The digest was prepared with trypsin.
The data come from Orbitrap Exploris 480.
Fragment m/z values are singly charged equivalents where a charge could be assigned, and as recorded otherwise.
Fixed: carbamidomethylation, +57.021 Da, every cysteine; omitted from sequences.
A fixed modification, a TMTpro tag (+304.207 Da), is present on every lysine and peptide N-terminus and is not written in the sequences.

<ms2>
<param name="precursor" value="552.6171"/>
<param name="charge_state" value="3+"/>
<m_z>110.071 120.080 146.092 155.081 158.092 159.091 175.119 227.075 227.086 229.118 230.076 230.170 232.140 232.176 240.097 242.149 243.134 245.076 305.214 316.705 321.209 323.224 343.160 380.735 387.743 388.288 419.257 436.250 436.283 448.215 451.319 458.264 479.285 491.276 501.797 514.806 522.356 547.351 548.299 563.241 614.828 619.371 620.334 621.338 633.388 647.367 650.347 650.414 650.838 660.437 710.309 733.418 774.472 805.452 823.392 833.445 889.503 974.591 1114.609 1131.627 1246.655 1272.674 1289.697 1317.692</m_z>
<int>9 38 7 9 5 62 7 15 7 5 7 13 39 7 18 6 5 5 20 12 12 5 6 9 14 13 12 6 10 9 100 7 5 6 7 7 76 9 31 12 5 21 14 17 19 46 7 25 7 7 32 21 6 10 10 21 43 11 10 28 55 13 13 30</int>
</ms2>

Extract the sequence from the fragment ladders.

The precursor at m/z 552.6171 with charge 3+ has a neutral mass of 1654.829 Da.

The y series is read from the C-terminus and starts from water plus a proton (19.018):
y1 175.119: +156.101 = R
y2 232.140: +57.021 = G
y4 448.215: +216.075 = maybe D + T, or E + S; order not shown
y5 563.241: +115.026 = D
y6 710.309: +147.068 = F
y7 823.392: +113.083 = L/I
Intact peptide (MH+) less the final y ion: 832.44 = a stretch that the mass alone does not identify

The b-ion series, read from the N-terminus, with a start of 1.007 (one proton):
b 491.276: +490.269 = maybe W, or A + D, or E + G, after taking off the terminal +304.21; order not shown
b 548.299: +57.023 = G
b 647.367: +99.068 = V
b 833.445: +186.078 = W

The steps fix <gap 490.269>GVWLFD<gap 216.075>GR, where a mass stands for residues that they leave open. L is written for L/I.

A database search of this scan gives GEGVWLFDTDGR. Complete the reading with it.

[+304.2071]-GE weighs 490.271, for the gap of 490.269.
TD weighs 216.075, for the gap of 216.075.
The peptide's calculated mass is 1654.828 Da.

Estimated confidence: almost certain
Fragment annotation:
159.09  Imm-W
647.37  b4
232.14  y2
120.08  Imm-F
710.31  y6
548.30  b3
619.37  a4
833.45  b5
305.21  whole tag
563.24  y5
805.45  a5
823.39  y7
448.22  y4
175.12  y1
491.28  b2
158.09  y1-17